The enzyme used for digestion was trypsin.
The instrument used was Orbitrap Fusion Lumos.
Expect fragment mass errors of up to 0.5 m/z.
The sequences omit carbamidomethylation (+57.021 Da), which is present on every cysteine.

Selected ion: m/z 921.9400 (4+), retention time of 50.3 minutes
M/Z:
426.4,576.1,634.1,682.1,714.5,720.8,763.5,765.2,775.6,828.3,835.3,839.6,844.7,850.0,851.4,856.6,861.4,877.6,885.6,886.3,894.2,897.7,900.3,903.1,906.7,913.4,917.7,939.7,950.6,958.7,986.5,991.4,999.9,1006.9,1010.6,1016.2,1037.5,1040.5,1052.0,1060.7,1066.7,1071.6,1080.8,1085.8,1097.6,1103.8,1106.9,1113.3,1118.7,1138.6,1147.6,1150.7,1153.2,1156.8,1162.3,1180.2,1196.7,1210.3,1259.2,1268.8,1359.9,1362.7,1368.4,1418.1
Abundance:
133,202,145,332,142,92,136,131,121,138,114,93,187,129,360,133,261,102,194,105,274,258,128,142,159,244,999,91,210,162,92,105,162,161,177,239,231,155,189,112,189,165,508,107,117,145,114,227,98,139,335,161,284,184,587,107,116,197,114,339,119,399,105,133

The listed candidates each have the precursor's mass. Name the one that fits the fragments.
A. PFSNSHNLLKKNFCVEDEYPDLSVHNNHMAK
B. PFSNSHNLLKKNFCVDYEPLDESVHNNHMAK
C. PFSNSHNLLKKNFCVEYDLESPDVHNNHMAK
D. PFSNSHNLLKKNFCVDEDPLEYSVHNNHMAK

A

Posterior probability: 0.99
What each peak is:
ion	m/z
y7++	426.4
y12++ or b12-H2O++	682.1
y7+	851.4
b15++	894.2
precursor-H2O++++	917.7
b16++	958.7
b9+	1010.6
b17++	1016.2
y9+	1037.5
b18++ or y27+++	1080.8
b10+	1138.6
y29+++	1147.6
y10+	1150.7
y19++ or b19-H2O++	1153.2
b19++	1162.3
y20++	1210.3
b21-H2O++	1259.2
y12+	1362.7
b23++	1368.4